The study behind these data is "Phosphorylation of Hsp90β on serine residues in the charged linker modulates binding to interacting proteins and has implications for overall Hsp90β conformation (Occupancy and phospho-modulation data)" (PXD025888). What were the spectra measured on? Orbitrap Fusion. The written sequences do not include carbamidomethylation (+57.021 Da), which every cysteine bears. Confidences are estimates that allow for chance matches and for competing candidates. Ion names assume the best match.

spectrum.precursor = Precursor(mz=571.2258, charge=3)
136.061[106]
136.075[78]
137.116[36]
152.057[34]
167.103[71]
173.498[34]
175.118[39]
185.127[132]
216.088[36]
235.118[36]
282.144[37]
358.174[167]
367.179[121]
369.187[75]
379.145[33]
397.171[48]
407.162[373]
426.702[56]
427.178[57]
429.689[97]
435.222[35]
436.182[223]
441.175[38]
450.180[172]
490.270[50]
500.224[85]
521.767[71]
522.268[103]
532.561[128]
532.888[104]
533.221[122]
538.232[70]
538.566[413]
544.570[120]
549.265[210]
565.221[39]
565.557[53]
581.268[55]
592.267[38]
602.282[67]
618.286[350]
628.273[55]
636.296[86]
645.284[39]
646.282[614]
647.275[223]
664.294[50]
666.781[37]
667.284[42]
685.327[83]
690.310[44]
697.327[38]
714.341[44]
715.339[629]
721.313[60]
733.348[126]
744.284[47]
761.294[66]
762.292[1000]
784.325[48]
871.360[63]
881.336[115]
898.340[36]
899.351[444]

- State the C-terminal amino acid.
  Arginine, symbol R.

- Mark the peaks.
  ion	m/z
immonium Y	136.08
y(1)	185.13
internal HP	235.12
b(2)	282.14
y(7)-H3PO4 2+	358.17
b(3)	397.17
y(7) 2+	407.16
y(8)-H3PO4 2+	426.70
y(3)	435.22
b(7)-H2O 2+	441.18
b(7) 2+	450.18
y(13) 3+	532.89
y(13) 3+ M+1	533.22
precursor-H3PO4 3+	538.57
y(5)	549.27
precursor-H2O 3+	565.22
precursor-H2O 3+ M+1	565.56
y(6)-H3PO4	618.29
y(12)-H3PO4 2+	666.78
y(12)-H3PO4 2+ M+1	667.28
y(7)-H3PO4	715.34
b(6)-H2O	744.28
b(6)	762.29
a(7)	871.36
b(7)-H2O	881.34
b(7)	899.35

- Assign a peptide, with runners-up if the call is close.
  DR[+10.0083]DYSDHPS[+79.9663]GGSYR[+10.0083]
Confidence: secure